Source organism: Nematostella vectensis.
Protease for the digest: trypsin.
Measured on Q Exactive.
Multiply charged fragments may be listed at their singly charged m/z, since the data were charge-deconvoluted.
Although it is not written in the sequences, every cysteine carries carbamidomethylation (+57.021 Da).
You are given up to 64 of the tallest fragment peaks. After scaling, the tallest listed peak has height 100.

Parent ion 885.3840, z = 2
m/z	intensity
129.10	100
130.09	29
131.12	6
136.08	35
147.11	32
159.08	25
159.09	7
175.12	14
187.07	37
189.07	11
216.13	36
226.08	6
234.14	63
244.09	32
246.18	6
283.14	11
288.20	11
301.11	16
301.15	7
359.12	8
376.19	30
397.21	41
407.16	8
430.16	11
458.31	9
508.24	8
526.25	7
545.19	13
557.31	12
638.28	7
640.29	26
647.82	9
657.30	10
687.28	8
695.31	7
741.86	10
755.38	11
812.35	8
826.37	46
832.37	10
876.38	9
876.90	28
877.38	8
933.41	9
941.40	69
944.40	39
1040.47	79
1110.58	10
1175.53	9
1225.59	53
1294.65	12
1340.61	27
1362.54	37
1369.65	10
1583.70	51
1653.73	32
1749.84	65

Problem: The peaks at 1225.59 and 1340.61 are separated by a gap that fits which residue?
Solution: The peaks are 115.02 apart, matching aspartate (D) with residue mass 115.03.

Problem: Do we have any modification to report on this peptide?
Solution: No modification to report.

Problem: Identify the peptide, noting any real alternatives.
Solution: DANEDGKVDWNEYSK - 99%

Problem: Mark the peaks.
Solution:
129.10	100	y1-H2O
130.09	29	y1-NH3
131.12	6	unknown
136.08	35	immonium Y
147.11	32	y1
159.08	25	a2
159.09	7	immonium W
175.12	14	unknown
187.07	37	b2
189.07	11	unknown
216.13	36	y2-H2O
226.08	6	internal NE-H2O
234.14	63	y2
244.09	32	internal NE
246.18	6	unknown
283.14	11	unknown
288.20	11	unknown
301.11	16	b3
301.15	7	internal DGK
359.12	8	internal NED
376.19	30	unknown
397.21	41	y3
407.16	8	unknown
430.16	11	b4
458.31	9	unknown
508.24	8	y4-H2O
526.25	7	y4
545.19	13	b5
557.31	12	unknown
638.28	7	unknown
640.29	26	y5
647.82	9	unknown
657.30	10	unknown
687.28	8	b12++
695.31	7	unknown
741.86	10	unknown
755.38	11	unknown
812.35	8	unknown
826.37	46	y6
832.37	10	unknown
876.38	9	precursor-H2O++
876.90	28	unknown
877.38	8	unknown
933.41	9	unknown
941.40	69	y7
944.40	39	b9
1040.47	79	y8
1110.58	10	unknown
1175.53	9	unknown
1225.59	53	y10
1294.65	12	unknown
1340.61	27	y11
1362.54	37	unknown
1369.65	10	unknown
1583.70	51	y13
1653.73	32	unknown
1749.84	65	unknown

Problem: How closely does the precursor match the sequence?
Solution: The m/z should be 885.3843 in theory, so the error is -0.3 ppm.

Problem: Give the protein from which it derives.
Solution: Reticulocalbin-3 (NEMVEDRAFT_v1g190767, A7SKE6), residues 117 to 131 (other genes whose proteins hold it: 1).

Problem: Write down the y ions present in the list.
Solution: y1, y2, y3, y4, y5, y6, y7, y8, y10, y11 and y13.